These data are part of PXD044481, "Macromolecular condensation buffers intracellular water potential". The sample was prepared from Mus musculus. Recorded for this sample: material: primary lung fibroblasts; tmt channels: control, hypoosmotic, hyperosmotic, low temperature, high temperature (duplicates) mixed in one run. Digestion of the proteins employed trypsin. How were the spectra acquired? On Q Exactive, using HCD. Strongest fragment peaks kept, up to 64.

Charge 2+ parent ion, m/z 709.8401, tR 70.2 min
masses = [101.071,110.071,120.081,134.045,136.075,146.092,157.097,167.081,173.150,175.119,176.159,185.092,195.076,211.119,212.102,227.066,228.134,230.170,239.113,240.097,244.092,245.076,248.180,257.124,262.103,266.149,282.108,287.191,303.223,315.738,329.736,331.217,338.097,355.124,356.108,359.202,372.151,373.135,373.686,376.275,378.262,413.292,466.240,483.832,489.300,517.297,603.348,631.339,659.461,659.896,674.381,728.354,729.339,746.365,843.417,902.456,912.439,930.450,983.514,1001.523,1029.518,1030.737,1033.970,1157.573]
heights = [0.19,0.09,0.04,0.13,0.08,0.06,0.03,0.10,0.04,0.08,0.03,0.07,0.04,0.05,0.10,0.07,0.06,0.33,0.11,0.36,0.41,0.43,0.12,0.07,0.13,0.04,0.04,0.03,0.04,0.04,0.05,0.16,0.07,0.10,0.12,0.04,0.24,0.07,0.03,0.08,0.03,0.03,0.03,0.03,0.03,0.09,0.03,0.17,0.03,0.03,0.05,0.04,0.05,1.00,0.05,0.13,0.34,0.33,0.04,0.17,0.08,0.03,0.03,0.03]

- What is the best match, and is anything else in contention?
  (+229.16)-TWNDPSVQQD - 0.99

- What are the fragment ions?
  y1: 134.045
y2: 262.103
b1: 331.217
b2: 517.297
b3: 631.339
b4: 746.365
b5: 843.417
b6: 930.450
b7: 1029.518
b8: 1157.573
y2-18: 244.092
y2-17: 245.076
y3-18: 372.151
y3-17: 373.135
b4-18: 728.354
b4-17: 729.339
b6-18: 912.439
a1: 303.223
a2: 489.300
a3: 603.348
a6: 902.456
a7: 1001.523
int(PS-28): 157.097
int(PS-18): 167.081
int(PS): 185.092
int(VQ): 228.134
int(QQ): 257.124
imm. Q: 101.071
intact tag: 230.170

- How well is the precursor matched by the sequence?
  With a calculated m/z of 709.8411, the error comes to -1.4 ppm.

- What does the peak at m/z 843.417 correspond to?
  m/z 843.417 is labelled b5, which refers to the first 5 residues (TWNDP), charge 1+.

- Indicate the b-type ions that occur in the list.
  b1, b2, b3, b4, b5, b6, b7 and b8.